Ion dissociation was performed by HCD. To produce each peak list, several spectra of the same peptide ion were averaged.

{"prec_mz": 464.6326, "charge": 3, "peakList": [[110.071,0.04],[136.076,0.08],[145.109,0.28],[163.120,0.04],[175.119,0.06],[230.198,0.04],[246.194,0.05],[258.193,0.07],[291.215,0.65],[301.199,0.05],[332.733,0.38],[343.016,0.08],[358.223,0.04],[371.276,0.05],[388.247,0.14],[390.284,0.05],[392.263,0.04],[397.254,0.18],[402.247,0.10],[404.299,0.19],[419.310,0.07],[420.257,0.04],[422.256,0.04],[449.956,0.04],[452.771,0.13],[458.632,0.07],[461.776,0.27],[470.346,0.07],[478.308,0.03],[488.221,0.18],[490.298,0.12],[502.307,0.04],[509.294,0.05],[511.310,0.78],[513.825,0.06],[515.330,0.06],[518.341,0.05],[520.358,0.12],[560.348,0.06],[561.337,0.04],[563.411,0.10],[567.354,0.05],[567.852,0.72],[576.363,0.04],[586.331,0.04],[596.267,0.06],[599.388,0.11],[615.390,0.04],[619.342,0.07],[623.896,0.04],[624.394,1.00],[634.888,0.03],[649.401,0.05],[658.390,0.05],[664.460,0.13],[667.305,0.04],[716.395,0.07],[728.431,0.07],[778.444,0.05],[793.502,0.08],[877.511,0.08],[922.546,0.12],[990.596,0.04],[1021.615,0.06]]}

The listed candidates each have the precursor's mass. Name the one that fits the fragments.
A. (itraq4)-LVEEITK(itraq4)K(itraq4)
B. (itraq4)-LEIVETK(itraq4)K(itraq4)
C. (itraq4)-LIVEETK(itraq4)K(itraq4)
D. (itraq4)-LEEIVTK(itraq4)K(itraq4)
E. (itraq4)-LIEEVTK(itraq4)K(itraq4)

(itraq4)-LIVEETK(itraq4)K(itraq4), labeled C. b and y ions with a match: 7 for A, 10 for B, 16 for C, 7 for D and 10 for E.

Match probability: 99%
Peak assignments: 145.11 cleaved tag, 230.20 a1, 258.19 b1, 291.22 y1, 332.73 y3++, 371.28 b2, 388.25 y4-H2O++, 397.25 y4++, 452.77 y5-H2O++, 458.63 precursor-H2O+++, 461.78 y5++, 470.35 b3, 502.31 y6-H2O++, 511.31 y6++, 563.41 y2, 567.85 y7++, 599.39 b4, 664.46 y3, 728.43 b5, 793.50 y4, 922.55 y5, 1021.62 y6